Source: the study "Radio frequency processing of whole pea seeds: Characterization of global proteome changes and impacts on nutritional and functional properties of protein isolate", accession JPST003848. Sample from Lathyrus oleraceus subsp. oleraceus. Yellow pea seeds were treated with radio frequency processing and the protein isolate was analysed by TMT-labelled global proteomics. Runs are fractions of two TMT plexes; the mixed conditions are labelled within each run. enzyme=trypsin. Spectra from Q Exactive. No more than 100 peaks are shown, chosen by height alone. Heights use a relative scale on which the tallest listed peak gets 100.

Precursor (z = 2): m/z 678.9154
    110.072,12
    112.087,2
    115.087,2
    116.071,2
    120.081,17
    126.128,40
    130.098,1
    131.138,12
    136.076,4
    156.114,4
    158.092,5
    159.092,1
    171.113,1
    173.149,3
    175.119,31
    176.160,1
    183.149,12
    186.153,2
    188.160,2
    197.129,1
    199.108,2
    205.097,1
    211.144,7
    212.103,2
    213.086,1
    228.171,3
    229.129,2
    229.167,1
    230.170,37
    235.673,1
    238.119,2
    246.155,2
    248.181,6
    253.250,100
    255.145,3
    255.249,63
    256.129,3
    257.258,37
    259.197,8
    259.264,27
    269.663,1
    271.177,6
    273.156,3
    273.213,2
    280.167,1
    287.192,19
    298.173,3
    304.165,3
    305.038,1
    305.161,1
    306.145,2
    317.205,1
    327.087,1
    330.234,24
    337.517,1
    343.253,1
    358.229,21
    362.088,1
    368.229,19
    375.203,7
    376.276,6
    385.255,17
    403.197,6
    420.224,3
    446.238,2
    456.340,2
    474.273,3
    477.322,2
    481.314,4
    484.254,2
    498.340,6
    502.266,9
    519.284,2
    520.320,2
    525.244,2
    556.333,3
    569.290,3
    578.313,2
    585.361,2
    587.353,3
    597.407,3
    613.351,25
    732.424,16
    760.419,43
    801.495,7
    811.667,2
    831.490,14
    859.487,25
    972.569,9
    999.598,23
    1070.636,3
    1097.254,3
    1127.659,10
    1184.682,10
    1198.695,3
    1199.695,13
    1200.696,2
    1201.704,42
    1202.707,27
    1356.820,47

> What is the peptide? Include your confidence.
[TMT6plex]-GAPTGFVLPIR
Confidence: 99%

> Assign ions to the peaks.
175.119 → y1
385.255 → y3
498.340 → y4
597.407 → y5
801.495 → y7
999.598 → y9
1070.636 → y10
287.192 → b1
358.229 → b2
556.333 → b4
613.351 → b5
760.419 → b6
859.487 → b7
972.569 → b8
158.092 → y1-NH3
271.177 → y2-NH3
368.229 → y3-NH3
481.314 → y4-NH3
259.197 → a1
330.234 → a2
732.424 → a6
831.490 → a7
1356.820 → precursor
238.119 → int(PTG-H2O)
256.129 → int(PTG)
304.165 → int(GFV)
306.145 → int(TGF)
403.197 → int(PTGF)
502.266 → int(PTGFV)
112.087 → imm. R-NH3
120.081 → imm. F
230.170 → whole tag
126.128 → reporter ion
131.138 → reporter ion

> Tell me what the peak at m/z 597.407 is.
m/z 597.407 is y5: the last 5 residues (VLPIR), charge 1+.

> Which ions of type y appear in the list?
y1, y3, y4, y5, y7, y9 and y10.